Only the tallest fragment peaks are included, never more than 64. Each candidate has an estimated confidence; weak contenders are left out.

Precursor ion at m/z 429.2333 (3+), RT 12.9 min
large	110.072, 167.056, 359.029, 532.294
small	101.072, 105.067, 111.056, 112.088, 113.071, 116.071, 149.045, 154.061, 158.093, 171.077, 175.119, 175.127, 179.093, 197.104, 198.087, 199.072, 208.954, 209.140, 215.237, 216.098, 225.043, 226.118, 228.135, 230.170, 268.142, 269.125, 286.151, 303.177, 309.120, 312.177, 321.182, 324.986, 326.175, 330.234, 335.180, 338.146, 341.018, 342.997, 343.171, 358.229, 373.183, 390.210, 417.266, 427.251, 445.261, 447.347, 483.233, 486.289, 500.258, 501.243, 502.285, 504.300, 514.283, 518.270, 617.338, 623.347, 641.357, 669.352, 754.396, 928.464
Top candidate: (+229.16)-QSSHVQSQR (0.99)
Modifications: a TMT 6/10/11-plex tag on the N-terminus; Formula: C49[13C]4H89N18[15N]O18; Calculated mass: 1284.6738 Da; Precursor mass error: +3.4 ppm; Backbone bonds with an ion: 8 of 8; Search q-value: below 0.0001; Protein's organism: Mus musculus; Order not fixed by the main ion series: none
Peak annotations:
101.072,immonium Q
110.072,immonium H
112.088,immonium R-NH3
158.093,y1-NH3
175.119,y1
198.087,internal QS-H2O
216.098,internal QS
228.135,internal VQ
230.170,cleaved tag
286.151,y2-NH3
303.177,y2
326.175,b4-H2O(2+)
330.234,a1
335.180,b4(2+)
358.229,b1
373.183,y3-NH3
390.210,y3
417.266,a2
427.251,b2-H2O
445.261,b2
500.258,y4-H2O
501.243,y4-NH3
504.300,a3
514.283,b3-H2O
518.270,y4
532.294,b3
617.338,y5
641.357,a4
669.352,b4
754.396,y6
928.464,y8

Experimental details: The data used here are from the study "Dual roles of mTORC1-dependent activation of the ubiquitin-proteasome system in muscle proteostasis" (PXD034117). This sample is of Mus musculus origin. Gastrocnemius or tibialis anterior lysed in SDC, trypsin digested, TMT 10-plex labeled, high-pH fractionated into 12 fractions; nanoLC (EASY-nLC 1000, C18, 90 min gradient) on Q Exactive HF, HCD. Conditions of this sample: material: skeletal muscle. Cleavage enzyme: trypsin. The instrument was Q Exactive HF.